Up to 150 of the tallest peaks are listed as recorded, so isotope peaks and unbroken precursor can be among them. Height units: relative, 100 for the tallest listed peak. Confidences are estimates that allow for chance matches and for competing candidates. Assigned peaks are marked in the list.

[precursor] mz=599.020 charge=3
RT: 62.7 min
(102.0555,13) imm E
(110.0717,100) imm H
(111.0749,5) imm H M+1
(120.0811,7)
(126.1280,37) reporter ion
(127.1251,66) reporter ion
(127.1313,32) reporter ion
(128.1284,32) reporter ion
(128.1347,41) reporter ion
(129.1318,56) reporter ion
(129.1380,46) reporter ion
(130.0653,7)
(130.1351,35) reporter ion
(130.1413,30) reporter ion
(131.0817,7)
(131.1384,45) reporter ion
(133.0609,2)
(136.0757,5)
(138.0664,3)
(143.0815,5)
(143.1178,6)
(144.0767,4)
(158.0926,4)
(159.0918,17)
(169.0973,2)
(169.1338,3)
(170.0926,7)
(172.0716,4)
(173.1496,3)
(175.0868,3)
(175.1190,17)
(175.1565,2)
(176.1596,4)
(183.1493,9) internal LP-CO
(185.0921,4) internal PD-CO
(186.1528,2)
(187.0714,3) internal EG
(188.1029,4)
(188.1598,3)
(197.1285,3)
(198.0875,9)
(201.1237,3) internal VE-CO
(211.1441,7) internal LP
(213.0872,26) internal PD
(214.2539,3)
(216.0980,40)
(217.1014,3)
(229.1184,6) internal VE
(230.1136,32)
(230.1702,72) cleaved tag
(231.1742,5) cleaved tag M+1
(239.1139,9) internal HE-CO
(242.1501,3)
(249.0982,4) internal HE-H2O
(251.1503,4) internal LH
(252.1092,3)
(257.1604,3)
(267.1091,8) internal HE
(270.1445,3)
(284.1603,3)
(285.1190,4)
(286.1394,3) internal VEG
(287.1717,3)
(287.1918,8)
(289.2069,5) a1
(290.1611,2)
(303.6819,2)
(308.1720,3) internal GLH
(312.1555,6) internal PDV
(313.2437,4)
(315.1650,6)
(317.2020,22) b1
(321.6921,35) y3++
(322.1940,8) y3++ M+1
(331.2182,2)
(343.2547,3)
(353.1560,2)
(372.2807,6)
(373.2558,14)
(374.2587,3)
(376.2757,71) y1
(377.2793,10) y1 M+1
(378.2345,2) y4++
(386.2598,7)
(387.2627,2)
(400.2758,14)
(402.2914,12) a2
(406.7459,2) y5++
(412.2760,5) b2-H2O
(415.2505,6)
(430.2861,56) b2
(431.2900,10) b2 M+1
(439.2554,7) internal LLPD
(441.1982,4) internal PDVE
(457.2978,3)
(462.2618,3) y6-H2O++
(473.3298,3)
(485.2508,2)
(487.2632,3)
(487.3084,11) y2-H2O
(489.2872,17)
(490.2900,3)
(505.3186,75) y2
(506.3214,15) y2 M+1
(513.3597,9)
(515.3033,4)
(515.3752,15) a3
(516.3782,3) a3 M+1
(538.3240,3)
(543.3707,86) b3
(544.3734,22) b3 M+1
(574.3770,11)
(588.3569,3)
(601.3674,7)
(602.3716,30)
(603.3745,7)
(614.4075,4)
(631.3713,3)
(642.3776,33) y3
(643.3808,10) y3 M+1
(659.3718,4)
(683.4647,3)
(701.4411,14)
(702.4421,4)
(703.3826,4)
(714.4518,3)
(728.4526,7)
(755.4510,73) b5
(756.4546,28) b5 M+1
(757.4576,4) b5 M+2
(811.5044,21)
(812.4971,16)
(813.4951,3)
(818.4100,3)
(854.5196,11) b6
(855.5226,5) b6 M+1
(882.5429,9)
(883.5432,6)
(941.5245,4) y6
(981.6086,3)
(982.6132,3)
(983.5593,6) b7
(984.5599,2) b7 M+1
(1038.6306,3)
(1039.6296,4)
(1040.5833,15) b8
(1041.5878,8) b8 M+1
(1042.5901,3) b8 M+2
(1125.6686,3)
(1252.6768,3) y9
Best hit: [+229.1629]-SLLPDVEGLHEK[+229.1629]
Estimated probability: 99%
Chemical formula: C75[13C]8H137N17[15N]2O24
Monoisotopic mass: 1794.0293 Da
Matched intensity: 72%
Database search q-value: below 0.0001
Protein match: Laminin subunit alpha-4 (Lama4, P97927)
Position in protein: 341-352
Taxon: Mus musculus
Precursor neutral mass: 1794.038 Da
Order taken from the database: P4-D5

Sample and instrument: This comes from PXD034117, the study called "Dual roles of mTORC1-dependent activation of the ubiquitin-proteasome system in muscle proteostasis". Sample species: Mus musculus. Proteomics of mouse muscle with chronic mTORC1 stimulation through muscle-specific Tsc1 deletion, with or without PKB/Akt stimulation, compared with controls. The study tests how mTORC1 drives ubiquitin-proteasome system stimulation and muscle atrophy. Recorded for this sample: material: skeletal muscle. For digestion, trypsin was used. The instrument used was Q Exactive HF.